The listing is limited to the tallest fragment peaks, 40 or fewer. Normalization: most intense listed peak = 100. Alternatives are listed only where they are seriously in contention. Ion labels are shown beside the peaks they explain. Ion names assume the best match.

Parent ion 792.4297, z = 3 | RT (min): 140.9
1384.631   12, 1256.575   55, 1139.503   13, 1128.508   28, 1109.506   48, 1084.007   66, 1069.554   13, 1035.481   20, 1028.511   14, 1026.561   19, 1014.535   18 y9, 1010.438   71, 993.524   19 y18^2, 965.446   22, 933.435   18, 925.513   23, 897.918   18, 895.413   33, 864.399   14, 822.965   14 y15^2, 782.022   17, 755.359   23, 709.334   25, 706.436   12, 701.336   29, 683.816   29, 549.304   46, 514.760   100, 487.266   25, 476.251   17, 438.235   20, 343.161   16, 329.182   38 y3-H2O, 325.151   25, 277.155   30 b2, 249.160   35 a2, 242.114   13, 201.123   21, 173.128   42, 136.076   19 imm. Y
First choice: YILPDEPAIIVHPNWAAKSGK(prop)
Match probability: 30%
Not ruled out: YILPDEPAIIVHPNWAAK(prop)SGK 5%
The doubt is over which residue is modified.
Precursor neutral mass: 2374.267 Da

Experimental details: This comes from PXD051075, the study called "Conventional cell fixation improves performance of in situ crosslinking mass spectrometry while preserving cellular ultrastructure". Species listed for the study: Escherichia coli and Homo sapiens. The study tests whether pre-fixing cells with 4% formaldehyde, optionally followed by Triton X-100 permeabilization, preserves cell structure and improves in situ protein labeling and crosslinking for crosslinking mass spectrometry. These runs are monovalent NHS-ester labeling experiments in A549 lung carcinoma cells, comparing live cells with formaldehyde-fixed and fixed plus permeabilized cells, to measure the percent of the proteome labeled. Sample details: strain: A549; material: cells; treatment: 4% formaldehyde fixation; dose: 1 mM labeling reagent; time: 30 min labeling; medium: Ham's F-12K with 10% FBS. Proteolysis: trypsin. Fragment spectra were generated by HCD and measured on Orbitrap Eclipse.